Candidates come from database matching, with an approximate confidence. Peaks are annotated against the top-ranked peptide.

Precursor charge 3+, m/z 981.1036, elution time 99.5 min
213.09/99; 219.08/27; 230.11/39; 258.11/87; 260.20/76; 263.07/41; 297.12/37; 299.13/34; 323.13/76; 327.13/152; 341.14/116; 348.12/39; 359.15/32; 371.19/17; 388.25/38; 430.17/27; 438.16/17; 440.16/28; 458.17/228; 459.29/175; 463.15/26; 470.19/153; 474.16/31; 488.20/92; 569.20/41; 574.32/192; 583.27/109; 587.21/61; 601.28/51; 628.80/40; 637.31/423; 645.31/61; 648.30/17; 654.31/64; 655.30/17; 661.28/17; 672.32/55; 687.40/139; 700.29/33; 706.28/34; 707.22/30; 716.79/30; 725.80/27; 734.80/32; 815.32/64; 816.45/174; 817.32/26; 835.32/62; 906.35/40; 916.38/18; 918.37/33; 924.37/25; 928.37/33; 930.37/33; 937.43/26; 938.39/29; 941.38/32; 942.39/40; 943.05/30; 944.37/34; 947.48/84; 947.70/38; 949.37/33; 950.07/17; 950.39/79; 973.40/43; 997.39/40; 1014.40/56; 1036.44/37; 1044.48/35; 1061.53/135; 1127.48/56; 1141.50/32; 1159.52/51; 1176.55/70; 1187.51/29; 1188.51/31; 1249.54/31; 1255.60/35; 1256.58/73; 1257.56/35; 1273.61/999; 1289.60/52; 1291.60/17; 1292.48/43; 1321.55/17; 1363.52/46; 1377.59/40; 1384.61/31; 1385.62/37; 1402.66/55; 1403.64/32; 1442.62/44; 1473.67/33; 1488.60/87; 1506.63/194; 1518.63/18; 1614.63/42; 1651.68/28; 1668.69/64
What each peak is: 260.20 (y2) | 388.25 (y3) | 459.29 (y4) | 574.32 (y5) | 687.40 (y6) | 816.45 (y7) | 947.48 (y8) | 1061.53 (y9) | 1176.55 (y10) | 1273.61 (y11) | 637.31 (y11++) | 1402.66 (y12) | 1473.67 (y13) | 359.15 (b3) | 488.20 (b4) | 601.28 (b5) | 672.32 (b6) | 1321.55 (b10) | 661.28 (b10++) | 734.80 (b11++) | 1668.69 (b13) | 1044.48 (y9-NH3) | 1159.52 (y10-NH3) | 1255.60 (y11-H2O) | 1256.58 (y11-NH3) | 628.80 (y11-NH3++) | 1384.61 (y12-H2O) | 1385.62 (y12-NH3) | 213.09 (b2-H2O) | 341.14 (b3-H2O) | 470.19 (b4-H2O) | 583.27 (b5-H2O) | 654.31 (b6-H2O) | 655.30 (b6-NH3) | 1188.51 (b9-H2O) | 725.80 (b11-H2O++) | 1651.68 (b13-NH3) | 219.08 (int. M(+15.99)A) | 230.11 (int. TQ) | 258.11 (int. QE) | 263.07 (int. DM(+15.99)) | 327.13 (int. PDN) | 348.12 (int. M(+15.99)AE) | 371.19 (int. QEL) | 458.17 (int. PDNM) | 463.15 (int. EDM(+15.99)A) | 587.21 (int. PDNME) | 700.29 (int. PDNMEI)
Peptide: ETQELAK(+162.05)DEDM(+15.99)AEPDNMEIDAQIK, probability 0.90
Mods: a hexose on K7 and oxidation on M11; Precursor mass error: +5.1 ppm; Bond coverage: 17 of 23; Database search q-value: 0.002

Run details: Organism of origin: Arabidopsis thaliana. Sample details: material: seedling nuclei; time: 10 days old; genotype: DEK3-GFP wild type; treatment: GFP immunoprecipitation; extract: anti-GFP pull-down of cross-linked nuclear extract. The sample was digested using trypsin. For these measurements the instrument was Q Exactive and fragmentation was done by HCD.